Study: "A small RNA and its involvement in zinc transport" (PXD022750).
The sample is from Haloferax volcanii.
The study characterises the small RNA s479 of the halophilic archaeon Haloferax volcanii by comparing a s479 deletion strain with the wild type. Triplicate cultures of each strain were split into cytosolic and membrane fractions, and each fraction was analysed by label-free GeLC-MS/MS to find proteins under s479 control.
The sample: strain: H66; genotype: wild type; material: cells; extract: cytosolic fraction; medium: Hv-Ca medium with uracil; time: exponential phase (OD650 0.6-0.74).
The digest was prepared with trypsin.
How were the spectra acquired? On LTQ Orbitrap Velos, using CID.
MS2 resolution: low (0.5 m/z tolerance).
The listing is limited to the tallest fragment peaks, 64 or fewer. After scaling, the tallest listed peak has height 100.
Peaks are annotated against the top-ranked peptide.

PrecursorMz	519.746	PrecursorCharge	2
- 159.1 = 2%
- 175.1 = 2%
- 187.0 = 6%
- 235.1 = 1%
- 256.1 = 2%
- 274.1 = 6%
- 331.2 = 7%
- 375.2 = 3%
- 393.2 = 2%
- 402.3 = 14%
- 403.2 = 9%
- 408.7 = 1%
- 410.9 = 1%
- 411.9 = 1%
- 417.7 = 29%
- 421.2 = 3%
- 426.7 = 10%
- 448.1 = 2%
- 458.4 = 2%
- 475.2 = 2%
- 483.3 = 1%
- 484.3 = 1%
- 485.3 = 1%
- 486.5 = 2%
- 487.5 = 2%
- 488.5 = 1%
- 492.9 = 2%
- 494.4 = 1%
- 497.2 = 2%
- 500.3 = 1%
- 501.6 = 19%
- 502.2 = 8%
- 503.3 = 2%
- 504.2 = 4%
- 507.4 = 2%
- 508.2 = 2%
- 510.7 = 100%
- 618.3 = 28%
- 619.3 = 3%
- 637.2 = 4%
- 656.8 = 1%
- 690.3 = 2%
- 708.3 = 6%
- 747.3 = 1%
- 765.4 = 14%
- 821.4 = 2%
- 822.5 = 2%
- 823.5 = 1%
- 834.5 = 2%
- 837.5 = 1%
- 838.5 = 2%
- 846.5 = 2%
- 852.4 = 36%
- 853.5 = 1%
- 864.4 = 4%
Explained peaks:
175.1: y1
331.2: y3
402.3: y4
618.3: y6
765.4: y7
852.4: y8
426.7: y8++
187.0: b2
274.1: b3
421.2: b4
637.2: b6
708.3: b7
864.4: b9
834.5: y8-H2O
417.7: y8-H2O++
504.2: b5-H2O
690.3: b7-H2O
510.7: parent-H2O++
853.5: y8 iso1
Suggested sequence: GESFTDAGVR (99%)
PTMs: none | Monoisotopic mass: 1037.4778 Da | Cleavages seen: 6 of 9 | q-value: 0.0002 | Observed mass: 1037.477 Da | Order taken from the database: G1-E2, T5-D6, G8-V9